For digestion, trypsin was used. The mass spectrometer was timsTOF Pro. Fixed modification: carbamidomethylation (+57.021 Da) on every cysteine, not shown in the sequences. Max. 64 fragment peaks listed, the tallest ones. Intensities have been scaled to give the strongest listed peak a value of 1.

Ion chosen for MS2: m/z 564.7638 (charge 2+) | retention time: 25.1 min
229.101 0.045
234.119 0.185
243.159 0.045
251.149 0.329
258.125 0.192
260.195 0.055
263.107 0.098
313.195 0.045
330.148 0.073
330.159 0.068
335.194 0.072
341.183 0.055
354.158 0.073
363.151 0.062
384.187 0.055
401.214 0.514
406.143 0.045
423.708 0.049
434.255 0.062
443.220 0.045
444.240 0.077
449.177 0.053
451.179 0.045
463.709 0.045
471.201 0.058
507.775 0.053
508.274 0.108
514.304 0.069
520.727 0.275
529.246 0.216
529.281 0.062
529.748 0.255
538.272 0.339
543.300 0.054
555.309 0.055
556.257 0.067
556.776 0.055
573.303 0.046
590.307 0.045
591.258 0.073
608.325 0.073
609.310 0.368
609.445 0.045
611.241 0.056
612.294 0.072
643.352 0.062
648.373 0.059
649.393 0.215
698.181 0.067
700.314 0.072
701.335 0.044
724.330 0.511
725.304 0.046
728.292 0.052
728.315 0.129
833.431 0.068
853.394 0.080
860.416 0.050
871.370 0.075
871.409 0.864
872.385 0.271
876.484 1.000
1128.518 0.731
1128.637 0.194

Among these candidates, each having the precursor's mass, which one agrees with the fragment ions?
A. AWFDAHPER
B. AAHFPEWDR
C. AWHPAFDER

It is A, AWFDAHPER. Number of matched b and y ions: 9 for A, 1 for B and 3 for C.

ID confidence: almost certain, 99%
Identified fragments:
- 401.214: y3
- 538.272: y4
- 609.310: y5
- 724.330: y6
- 871.409: y7
- 529.246: y8^2+
- 258.125: b2
- 591.258: b5
- 728.315: b6
- 384.187: y3-NH3
- 354.158: y6-NH3^2+
- 853.394: y7-H2O
- 520.727: y8-NH3^2+
- 556.257: p-NH3^2+
- 1128.518: p
- 471.201: internal FDAH
- 529.748: y8^2+ isotope